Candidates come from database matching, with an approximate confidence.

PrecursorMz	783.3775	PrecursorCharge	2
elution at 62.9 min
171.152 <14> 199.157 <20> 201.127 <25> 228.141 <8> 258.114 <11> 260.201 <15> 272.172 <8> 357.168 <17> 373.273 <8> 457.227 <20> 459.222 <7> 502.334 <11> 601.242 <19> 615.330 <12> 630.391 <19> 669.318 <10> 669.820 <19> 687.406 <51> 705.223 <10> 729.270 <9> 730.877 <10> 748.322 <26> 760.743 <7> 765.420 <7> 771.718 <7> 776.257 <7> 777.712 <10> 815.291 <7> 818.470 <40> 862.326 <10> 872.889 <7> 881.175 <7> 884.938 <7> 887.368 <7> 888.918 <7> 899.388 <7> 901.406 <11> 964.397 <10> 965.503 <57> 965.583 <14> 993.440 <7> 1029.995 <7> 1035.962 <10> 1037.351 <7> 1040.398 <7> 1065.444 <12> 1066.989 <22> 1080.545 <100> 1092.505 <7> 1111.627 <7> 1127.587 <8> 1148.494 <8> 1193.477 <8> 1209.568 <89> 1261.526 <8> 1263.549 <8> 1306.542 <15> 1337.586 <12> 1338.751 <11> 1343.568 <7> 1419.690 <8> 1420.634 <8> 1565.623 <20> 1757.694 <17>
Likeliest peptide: DLQEDFMGGAEIIK - very strong, 99%
Molecular formula: C68H108N16O24S; Precursor mass error: -2.5 ppm; Explained intensity: 45%; Bonds covered: 9 of 13; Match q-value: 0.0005
Assignments: 201.127: a_2 | 260.201: y_2 | 601.242: b_5 | 630.391: y_6 | 669.318: y_12 2+ | 687.406: y_7 | 748.322: b_6 | 862.326: b_7-NH3 | 965.503: y_9 | 1080.545: y_10 | 1193.477: b_11 | 1209.568: y_11 | 1306.542: b_12

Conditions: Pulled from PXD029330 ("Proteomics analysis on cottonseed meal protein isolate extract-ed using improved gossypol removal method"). organism=Gossypium hirsutum. Sample conditions: material: cottonseed meal protein isolate; treatment: gossypol removal (phosphoric acid in ethanol). Cleavage enzyme: trypsin. Instrument | TripleTOF 6600.